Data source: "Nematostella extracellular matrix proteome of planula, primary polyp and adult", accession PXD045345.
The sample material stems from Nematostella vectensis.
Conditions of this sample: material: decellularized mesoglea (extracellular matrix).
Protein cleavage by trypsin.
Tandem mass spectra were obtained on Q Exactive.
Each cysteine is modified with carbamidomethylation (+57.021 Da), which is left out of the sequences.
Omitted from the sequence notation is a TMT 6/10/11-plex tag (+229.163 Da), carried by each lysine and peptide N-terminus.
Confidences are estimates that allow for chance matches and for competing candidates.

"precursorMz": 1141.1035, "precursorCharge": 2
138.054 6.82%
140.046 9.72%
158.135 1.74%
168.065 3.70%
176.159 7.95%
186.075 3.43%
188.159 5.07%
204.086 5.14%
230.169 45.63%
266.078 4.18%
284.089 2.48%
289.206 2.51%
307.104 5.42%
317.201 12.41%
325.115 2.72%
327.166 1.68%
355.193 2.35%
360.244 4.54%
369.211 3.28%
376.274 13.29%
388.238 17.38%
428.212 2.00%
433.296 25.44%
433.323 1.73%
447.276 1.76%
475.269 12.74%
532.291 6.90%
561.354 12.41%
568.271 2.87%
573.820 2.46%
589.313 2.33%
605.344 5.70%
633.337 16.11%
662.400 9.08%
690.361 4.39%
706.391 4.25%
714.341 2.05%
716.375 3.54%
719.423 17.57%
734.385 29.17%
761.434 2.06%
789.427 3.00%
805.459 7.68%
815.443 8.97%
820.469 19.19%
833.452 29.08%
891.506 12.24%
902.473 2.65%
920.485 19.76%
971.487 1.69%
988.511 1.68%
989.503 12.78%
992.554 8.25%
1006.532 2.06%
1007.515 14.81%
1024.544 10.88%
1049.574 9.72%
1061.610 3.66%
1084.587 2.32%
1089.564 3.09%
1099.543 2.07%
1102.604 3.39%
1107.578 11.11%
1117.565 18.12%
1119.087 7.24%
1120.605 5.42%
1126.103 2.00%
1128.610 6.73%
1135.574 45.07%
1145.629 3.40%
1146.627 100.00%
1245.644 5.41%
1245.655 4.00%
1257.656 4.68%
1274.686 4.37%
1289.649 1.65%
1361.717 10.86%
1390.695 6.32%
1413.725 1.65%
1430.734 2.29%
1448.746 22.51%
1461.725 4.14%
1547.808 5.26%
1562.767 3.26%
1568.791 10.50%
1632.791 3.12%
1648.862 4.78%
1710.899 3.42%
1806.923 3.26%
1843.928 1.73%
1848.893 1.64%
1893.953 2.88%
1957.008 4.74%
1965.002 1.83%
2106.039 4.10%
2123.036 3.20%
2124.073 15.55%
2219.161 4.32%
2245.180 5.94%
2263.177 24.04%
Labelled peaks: 376.274 is y1 +K | 433.296 is y2 +G | 561.354 is y3 +Q | 662.400 is y4 +T | 719.423 is y5 +G | 820.469 is y6 +T | 891.506 is y7 +A | 992.554 is y8 +T | 1049.574 is y9 +G | 1146.627 is y10 +P | 573.820 is y10^2 | 1274.686 is y11 +Q | 1361.717 is y12 +S | 1448.746 is y13 +S | 1547.808 is y14 +V | 1648.862 is y15 +T | 1806.923 is y17 +GT | 1893.953 is y18 +S | 1965.002 is y19 +A | 317.201 is b1 +S | 388.238 is b2 +A | 475.269 is b3 +S | 532.291 is b4 +G | 633.337 is b5 +T | 734.385 is b6 +T | 833.452 is b7 +V | 920.485 is b8 +S | 1007.515 is b9 +S | 1135.574 is b10 +Q | 1289.649 is b12 +PG | 1390.695 is b13 +T | 1461.725 is b14 +A | 1562.767 is b15 +T | 1848.893 is b18 +GTQ | 1128.610 is y10-H2O | 1257.656 is y11-NH3 | 1430.734 is y13-H2O | 716.375 is b6-H2O | 815.443 is b7-H2O | 902.473 is b8-H2O | 989.503 is b9-H2O | 1117.565 is b10-H2O | 289.206 is a1 | 360.244 is a2 | 447.276 is a3 | 605.344 is a5 | 706.391 is a6 | 805.459 is a7 | 1107.578 is a10 | 327.166 is int(PGTA) | 428.212 is int(PGTAT) | 230.169 is tag ion
Best candidate: SASGTTVSSQPGTATGTQGK, 99%
Mass error: -1.7 ppm
Precursor neutral mass: 2280.192 Da
Order not fixed by the main ion series: none